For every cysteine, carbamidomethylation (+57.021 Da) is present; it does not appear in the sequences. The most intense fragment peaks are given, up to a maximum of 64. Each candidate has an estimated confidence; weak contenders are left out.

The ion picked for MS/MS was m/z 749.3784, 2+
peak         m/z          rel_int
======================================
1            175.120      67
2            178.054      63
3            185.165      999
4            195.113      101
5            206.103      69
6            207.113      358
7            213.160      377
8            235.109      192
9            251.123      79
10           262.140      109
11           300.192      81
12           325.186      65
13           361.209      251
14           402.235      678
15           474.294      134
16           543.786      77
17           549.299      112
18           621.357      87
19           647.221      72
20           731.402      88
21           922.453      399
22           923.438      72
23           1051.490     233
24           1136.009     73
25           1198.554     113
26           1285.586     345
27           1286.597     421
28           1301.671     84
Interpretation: LVSFEGDEFIVDK
ID confidence: confident
Close rivals: -
Modified residues: none; Share of listed intensity explained: 71%; Precursor neutral mass: 1496.742 Da
Peak annotations: 185.165 = a_2, 207.113 = internal-SF-CO, 213.160 = b_2, 235.109 = internal-SF, 262.140 = y_2, 300.192 = b_3, 361.209 = y_3, 474.294 = y_4, 621.357 = y_5, 922.453 = y_8, 1051.490 = y_9, 1198.554 = y_10, 1285.586 = y_11, 1286.597 = y_11 isotope

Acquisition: Sample conditions: organism: Plasmodium falciparum; strain: NF54; extract: streptavidin pull-down of biotinylated proteins; method: nanoLC-MS/MS Orbitrap Exploris 480 DDA positive mode. Proteins were cut into peptides with trypsin. Frag. method: HCD.